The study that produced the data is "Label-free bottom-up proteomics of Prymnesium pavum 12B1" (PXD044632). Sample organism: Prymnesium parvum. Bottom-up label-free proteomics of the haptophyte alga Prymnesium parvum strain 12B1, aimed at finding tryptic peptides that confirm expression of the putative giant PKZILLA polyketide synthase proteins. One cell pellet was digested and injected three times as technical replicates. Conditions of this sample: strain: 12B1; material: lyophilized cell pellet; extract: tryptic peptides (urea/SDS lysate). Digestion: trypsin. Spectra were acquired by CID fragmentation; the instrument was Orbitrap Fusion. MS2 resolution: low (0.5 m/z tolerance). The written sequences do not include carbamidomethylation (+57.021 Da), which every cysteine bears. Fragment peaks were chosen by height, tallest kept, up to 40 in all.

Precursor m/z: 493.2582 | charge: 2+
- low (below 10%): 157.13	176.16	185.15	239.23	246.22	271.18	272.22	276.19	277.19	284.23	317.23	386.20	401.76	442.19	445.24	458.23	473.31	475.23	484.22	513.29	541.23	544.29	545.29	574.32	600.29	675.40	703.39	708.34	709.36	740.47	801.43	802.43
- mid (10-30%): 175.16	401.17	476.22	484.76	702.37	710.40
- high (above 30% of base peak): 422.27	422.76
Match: AAPAMASPAAK (near certain)
Modifications: none
Elemental formula: C42H72N12O13S
Calculated monoisotopic mass: 984.5063 Da
Mass error: -4.5 ppm
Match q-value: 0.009
Protein match: Nucleoplasmin-like domain-containing protein (AB1Y20_009042, A0AB34K3V6)
Protein's organism: Prymnesium parvum
Neutral mass: 984.502 Da
Stretches of unproven order: P3-A4, P8-K11
Labelled peaks:
271.18 → y3-H2O
272.22 → y3-NH3
386.20 → y4
422.27 → y9++
442.19 → b5
473.31 → y5
484.22 → p-H2O++
513.29 → b6
544.29 → y6
545.29 → y6 isotope
600.29 → b7
675.40 → y7